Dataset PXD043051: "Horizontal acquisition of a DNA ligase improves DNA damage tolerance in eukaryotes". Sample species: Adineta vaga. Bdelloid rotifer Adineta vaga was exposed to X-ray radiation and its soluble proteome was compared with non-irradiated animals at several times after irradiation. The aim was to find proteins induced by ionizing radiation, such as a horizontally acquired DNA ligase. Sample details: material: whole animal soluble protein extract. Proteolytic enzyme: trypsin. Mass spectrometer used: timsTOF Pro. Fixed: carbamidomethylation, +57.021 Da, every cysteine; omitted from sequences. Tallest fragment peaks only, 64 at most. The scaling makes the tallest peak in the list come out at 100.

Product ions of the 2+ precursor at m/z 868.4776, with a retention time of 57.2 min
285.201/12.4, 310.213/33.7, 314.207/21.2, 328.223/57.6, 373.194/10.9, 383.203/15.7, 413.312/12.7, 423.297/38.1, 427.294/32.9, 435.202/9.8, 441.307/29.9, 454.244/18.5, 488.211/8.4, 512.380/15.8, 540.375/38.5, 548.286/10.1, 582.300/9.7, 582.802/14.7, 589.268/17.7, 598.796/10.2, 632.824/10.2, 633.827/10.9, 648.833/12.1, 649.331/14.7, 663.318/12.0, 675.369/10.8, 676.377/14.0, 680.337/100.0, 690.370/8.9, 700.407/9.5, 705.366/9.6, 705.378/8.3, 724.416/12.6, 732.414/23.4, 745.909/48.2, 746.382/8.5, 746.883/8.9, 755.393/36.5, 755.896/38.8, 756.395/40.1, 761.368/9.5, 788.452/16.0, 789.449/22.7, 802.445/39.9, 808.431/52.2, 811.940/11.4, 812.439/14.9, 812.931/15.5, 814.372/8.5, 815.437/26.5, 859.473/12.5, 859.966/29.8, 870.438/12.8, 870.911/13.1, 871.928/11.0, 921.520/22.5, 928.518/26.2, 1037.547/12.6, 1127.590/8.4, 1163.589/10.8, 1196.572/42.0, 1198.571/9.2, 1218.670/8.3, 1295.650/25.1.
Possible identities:
- IITLVCDIKPEAHIN (near certain, 99%)
Formula: C77H130N20O23S; Calculated mass: 1734.9338 Da; Precursor mass error: +3.9 ppm; From protein: V-type proton ATPase subunit G (BJG266_LOCUS3637, A0A815R235); Residues: 98-112; Precursor neutral mass: 1734.941 Da; Cleavage: one end was not made by the enzyme
Peak identities:
- 310.213: b3-H2O
- 314.207: internal TLV
- 328.223: b3
- 373.194: internal LVC
- 383.203: y3
- 413.312: a4
- 423.297: b4-H2O
- 427.294: internal ITLV
- 435.202: internal PEAH
- 441.307: b4
- 454.244: y4
- 512.380: a5
- 540.375: b5
- 548.286: internal PEAHI
- 598.796: y10^2
- 663.318: y6-NH3
- 680.337: y6
- 700.407: b6
- 745.909: b13^2
- 746.382: y13-H2O^2
- 746.883: y13-NH3^2
- 755.393: y13^2
- 755.896: y13^2+i
- 756.395: y13^2+2i
- 802.445: b14^2
- 808.431: y7
- 811.940: y14^2
- 812.439: y14^2+i
- 815.437: b7
- 859.473: prec-H2O^2
- 859.966: prec-NH3^2
- 921.520: y8
- 928.518: b8
- 1196.572: y10
- 1295.650: y11